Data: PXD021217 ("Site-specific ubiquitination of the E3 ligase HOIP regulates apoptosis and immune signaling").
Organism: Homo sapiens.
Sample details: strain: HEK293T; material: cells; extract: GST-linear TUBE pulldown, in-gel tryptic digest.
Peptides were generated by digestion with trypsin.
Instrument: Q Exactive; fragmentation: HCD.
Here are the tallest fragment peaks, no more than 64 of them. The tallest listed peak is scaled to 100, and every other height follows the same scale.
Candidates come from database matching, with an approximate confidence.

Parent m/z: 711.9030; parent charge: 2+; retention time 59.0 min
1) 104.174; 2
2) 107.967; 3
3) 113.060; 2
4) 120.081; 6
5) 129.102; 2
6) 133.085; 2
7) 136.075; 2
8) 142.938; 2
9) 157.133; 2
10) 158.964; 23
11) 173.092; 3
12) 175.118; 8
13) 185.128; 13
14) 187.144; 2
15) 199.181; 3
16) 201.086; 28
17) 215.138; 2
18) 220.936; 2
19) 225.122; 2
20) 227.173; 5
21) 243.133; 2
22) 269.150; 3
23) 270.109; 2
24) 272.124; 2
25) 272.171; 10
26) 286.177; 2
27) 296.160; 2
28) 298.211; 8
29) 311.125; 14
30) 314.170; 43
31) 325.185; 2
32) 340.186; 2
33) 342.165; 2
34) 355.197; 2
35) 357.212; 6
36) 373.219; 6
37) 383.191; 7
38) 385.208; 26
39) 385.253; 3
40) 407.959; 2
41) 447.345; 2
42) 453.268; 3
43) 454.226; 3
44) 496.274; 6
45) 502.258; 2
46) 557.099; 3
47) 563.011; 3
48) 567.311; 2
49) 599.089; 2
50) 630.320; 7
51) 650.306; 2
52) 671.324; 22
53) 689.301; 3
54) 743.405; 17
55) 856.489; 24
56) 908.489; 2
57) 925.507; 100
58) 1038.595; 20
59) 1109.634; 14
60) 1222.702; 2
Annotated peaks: 175.118 y1 +R, 272.171 y2 +P, 373.219 y3 +T, 502.258 y4 +E, 630.320 y5 +Q, 743.405 y6 +L, 856.489 y7 +L, 925.507 y8 +S[-18.0106], 1038.595 y9 +L, 1109.634 y10 +A, 1222.702 y11 +L, 201.086 b2 +AE, 314.170 b3 +L, 385.208 b4 +A, 567.311 b6 +LS[-18.0106], 908.489 y8-NH3, 296.160 b3-H2O, 173.092 a2, 286.177 a3, 357.212 a4, 157.133 internal LA-CO, 185.128 internal LA, 199.181 internal LL-CO, 215.138 internal EL-CO, 225.122 internal EL-H2O, 227.173 internal LL, 243.133 internal EL, 298.211 internal LAL
Possible identities:
#1 AELALS[-18.0106]LLQETPR	90%
Mods: dehydration on S6 | Formula: C63H107N17O20 | Calculated monoisotopic mass: 1421.7878 Da | Mass error: +2.5 ppm | Matched intensity: 72% | Protein's organism: Homo sapiens